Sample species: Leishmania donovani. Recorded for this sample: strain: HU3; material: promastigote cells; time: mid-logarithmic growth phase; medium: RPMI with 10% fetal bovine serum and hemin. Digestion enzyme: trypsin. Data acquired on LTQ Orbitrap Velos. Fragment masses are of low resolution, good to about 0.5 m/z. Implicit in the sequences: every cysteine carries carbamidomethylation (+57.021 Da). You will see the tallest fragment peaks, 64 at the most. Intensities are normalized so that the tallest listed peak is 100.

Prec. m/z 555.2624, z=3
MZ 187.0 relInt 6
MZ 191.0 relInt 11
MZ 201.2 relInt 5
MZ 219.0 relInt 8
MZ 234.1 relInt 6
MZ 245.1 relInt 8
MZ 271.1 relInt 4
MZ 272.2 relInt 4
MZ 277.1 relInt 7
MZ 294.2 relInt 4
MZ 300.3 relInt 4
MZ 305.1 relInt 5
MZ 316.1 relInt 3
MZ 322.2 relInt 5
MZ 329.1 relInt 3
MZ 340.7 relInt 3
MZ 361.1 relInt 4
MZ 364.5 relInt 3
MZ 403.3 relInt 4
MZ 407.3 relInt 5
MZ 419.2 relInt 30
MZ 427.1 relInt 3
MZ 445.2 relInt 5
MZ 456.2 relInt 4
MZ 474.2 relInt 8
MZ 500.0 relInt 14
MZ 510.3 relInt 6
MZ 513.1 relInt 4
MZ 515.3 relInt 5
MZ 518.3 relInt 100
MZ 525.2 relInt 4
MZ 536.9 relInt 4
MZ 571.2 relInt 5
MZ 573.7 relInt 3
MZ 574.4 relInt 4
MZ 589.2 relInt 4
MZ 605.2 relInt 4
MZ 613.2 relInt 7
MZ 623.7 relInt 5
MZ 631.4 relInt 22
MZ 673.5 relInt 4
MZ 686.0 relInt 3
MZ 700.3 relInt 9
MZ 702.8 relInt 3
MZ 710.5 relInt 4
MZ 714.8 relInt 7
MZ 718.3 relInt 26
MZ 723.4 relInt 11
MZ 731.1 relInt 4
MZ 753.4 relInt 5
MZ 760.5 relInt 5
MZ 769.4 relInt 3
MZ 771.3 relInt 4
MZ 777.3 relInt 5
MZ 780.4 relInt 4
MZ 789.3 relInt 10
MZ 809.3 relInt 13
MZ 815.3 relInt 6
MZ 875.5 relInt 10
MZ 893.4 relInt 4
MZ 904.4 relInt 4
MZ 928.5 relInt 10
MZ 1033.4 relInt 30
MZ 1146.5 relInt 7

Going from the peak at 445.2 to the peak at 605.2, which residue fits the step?
The gap comes to 160.0. The residue that fits is cysteine (C) with carbamidomethylation, residue mass 160.0.

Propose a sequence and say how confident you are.
  SMPECLADEIVNASK (99%)

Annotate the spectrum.
a(2) (191.0) | b(2) (219.0) | y(2) (234.1) | y(3) (305.1) | b(3) (316.1) | y(4) (419.2) | b(4) (445.2) | y(5) (518.3) | b(10) 2+ (573.7) | b(5) (605.2) | y(6) (631.4) | b(6)-H2O (700.3) | b(6) (718.3) | y(13) 2+ (723.4) | y(7) (760.5) | b(7) (789.3) | y(8) (875.5) | b(8) (904.4) | y(9)-H2O (928.5) | b(9) (1033.4) | b(10) (1146.5)

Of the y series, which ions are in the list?
y2, y3, y4, y5, y6, y7, y8 and y13.